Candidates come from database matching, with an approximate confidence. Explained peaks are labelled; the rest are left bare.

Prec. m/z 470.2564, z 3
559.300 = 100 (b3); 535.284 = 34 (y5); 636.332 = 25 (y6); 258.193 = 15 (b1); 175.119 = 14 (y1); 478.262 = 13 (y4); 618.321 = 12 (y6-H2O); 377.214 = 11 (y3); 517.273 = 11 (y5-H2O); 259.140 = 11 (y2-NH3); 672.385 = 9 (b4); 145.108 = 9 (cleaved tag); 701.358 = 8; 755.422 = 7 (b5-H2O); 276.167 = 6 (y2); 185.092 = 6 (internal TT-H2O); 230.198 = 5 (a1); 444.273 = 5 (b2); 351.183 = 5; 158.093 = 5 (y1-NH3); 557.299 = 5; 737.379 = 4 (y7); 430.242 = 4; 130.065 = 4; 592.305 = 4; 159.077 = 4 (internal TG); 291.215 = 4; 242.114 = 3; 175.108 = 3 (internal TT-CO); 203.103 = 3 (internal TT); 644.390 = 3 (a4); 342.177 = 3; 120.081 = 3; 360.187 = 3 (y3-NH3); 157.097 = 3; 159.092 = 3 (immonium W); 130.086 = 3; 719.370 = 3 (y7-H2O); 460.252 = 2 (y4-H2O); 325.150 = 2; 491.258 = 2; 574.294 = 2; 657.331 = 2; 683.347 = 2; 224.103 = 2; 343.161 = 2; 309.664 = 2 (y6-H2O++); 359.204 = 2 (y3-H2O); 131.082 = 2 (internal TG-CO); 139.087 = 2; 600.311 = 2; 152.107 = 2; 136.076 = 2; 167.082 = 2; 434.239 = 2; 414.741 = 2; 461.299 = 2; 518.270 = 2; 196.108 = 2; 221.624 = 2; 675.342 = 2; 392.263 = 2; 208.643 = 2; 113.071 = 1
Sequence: [iTRAQ4plex]-LWDLTTGTTTR
How sure: 0.99
Could also be: none close
Modified residues: an iTRAQ 4-plex tag on the N-terminus; Molecular formula: C59[13C]3H101N16[15N]O20; Calculated monoisotopic mass: 1407.7480 Da; Precursor mass error: -0.4 ppm; Explained intensity: 79%; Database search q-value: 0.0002; Species: Mus musculus; Stretches of unproven order: none

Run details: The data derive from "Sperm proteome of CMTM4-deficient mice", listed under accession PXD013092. Taxonomy: Mus musculus. Conditions of this sample: material: sperm; itraq mix: Cmtm4 knockout and wild type. Peptides were produced with trypsin as the protease. Run on Q Exactive.